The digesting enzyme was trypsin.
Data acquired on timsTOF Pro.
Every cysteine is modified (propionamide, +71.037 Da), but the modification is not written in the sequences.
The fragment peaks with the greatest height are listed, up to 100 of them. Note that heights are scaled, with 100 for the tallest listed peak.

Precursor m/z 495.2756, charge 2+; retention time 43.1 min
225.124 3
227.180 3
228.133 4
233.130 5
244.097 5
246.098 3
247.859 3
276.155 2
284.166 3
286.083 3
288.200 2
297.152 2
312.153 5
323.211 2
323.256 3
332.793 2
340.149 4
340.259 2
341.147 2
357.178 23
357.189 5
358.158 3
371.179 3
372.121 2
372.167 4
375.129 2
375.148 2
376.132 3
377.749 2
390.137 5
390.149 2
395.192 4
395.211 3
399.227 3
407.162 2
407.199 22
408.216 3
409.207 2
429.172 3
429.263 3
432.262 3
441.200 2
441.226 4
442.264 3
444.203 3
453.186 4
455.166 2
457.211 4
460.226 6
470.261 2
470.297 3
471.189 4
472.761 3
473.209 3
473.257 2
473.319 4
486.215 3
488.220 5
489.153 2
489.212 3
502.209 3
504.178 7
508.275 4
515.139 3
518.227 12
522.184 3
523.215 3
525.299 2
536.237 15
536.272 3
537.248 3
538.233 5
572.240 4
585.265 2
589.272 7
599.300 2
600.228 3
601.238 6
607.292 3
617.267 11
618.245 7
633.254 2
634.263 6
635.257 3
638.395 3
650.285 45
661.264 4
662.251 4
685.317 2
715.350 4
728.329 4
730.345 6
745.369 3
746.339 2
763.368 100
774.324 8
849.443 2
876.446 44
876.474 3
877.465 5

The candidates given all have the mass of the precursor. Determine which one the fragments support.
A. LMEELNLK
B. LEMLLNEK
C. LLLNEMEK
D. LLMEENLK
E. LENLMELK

Candidate C. Compare the matched b and y ions: 2 for A, 2 for B, 7 for C, 3 for D and 4 for E.

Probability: 99%
Fragment assignments: 763.368 [y6], 650.285 [y5], 876.446 [y7], 357.178 [int LNE], 407.199 [y3], 536.237 [y4], 518.227 [y4-H2O], 504.178 [int NEME], 488.220 [int LNEM], 228.133 [int LN], 745.369 [y6-H2O], 746.339 [y6-NH3], 340.259 [b3], 470.261 [int LLNE], 276.155 [y2], 633.254 [y5-NH3]